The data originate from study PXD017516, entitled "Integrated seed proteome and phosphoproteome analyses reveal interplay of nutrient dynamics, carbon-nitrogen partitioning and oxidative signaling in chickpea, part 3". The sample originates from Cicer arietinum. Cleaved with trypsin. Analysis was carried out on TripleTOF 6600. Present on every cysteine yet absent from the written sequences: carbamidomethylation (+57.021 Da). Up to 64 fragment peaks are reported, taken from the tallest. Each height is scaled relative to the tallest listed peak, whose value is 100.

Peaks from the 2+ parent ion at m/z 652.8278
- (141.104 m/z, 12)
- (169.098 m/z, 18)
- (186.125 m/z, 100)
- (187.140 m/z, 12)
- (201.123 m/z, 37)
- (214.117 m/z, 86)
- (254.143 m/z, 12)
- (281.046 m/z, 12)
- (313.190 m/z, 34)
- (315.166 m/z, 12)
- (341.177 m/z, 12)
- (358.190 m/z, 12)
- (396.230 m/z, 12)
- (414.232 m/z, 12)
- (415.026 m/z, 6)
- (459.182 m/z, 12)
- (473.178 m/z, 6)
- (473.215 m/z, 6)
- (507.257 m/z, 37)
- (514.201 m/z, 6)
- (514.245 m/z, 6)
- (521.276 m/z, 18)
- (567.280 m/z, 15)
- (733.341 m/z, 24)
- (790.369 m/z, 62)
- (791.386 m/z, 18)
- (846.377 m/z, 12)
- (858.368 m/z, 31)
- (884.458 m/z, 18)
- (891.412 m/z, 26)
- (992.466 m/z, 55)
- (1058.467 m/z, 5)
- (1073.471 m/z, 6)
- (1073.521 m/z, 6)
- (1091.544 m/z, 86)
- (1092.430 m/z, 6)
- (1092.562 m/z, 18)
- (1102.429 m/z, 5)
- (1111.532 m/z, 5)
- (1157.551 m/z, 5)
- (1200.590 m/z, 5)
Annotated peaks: {"y4": 507.26, "y6 +PE": 733.34, "y7 +G": 790.37, "y8 +T": 891.41, "y9 +T": 992.47, "y10 +V": 1091.54, "b2 +NV": 214.12, "b3 +V": 313.19, "b4 +T": 414.23, "y10-H2O": 1073.52, "a2": 186.13, "int. VT": 201.12}
Sequences that fit:
1) NVVTTGPESCIK	very high
Mods: only the fixed ones | Molecular formula: C54H93N15O20S | Intensity explained: 63% | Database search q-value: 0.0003 | Protein: Calmodulin-binding protein 60 B isoform X1 (LOC101488801, A0A1S2YPA7) | Location: 188-199 | Protein's organism: Cicer arietinum | Precursor neutral mass: 1303.641 Da